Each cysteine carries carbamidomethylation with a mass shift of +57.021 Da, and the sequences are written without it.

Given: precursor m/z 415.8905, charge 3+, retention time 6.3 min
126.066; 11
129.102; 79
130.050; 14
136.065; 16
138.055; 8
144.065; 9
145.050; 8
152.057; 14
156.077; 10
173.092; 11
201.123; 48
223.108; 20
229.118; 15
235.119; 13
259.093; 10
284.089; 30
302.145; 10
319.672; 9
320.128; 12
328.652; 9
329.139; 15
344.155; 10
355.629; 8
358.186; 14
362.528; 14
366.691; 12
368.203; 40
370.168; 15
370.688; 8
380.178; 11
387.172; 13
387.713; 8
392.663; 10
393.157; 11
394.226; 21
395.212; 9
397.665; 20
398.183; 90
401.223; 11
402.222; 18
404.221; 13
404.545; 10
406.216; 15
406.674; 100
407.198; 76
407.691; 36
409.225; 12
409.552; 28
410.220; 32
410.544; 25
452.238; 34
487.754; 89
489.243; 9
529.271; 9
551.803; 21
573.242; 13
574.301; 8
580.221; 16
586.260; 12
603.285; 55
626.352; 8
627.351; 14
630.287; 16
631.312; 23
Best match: (+42.01)-TKAGSKGGNLRD
Reliability: 0.90
Modifications: acetylation on the N-terminus
Calculated monoisotopic mass: 1244.6473 Da
Bond coverage: 5 of 11
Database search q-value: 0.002
Protein: Leucine-rich repeat-containing protein 59 (LRRC59, Q96AG4)
Order not shown by the fragments: G4-K6, G8-D12
Explained peaks: 144.065 b1, 235.119 b5-H2O^2+, 368.203 y11^3+, 410.220 precursor-NH3^3+, 452.238 y9^2+, 487.754 y10^2+, 551.803 y11^2+, 574.301 y5, 631.312 y6

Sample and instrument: The specimen is from Homo sapiens. Enzyme field: none; sample not digested. Fragmentation was done with HCD.